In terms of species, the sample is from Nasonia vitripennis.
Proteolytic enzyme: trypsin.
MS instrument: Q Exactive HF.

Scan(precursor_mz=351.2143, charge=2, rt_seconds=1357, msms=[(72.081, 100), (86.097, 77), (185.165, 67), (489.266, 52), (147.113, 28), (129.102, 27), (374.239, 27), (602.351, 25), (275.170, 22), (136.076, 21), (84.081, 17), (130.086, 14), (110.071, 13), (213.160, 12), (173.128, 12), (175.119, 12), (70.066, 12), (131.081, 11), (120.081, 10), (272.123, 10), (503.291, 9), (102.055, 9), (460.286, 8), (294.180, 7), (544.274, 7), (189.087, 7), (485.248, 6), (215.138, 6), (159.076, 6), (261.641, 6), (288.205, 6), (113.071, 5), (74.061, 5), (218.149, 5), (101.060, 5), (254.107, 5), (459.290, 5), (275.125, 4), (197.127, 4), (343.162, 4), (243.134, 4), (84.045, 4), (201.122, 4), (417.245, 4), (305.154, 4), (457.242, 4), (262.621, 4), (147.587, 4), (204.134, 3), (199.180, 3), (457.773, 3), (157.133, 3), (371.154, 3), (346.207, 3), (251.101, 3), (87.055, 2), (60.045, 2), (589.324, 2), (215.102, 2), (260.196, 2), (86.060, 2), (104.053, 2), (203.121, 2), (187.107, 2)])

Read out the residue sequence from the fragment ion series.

Taking the precursor at m/z 351.2143 with its charge of 2+, we get a neutral mass of 700.414 Da.

Stepping through the y ions from the C-terminus, beginning from water plus a proton (19.018):
y1 147.113: +128.095 = K
y2 218.149: +71.036 = A
y3 275.170: +57.021 = G
y4 374.239: +99.069 = V
y5 489.266: +115.027 = D
y6 602.351: +113.085 = L/I
Interval from the last y ion to the full peptide (MH+): 99.07 = V

For the matched peptide, VLDVGAK, the calculated mass is 700.412 Da. The mass differences alone cannot distinguish L from I.

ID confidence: very high
Peak assignments: {"72.08": "Imm-V", "84.08": "Imm-K-17", "86.10": "Imm-L/I", "129.10": "y1-18", "130.09": "y1-17", "147.11": "y1", "185.17": "a2", "187.11": "internal-DV-28", "201.12": "y2-17", "213.16": "b2", "215.10": "internal-DV", "218.15": "y2", "272.12": "internal-DVG", "275.17": "y3", "343.16": "internal-DVGA", "374.24": "y4", "489.27": "y5", "602.35": "y6"}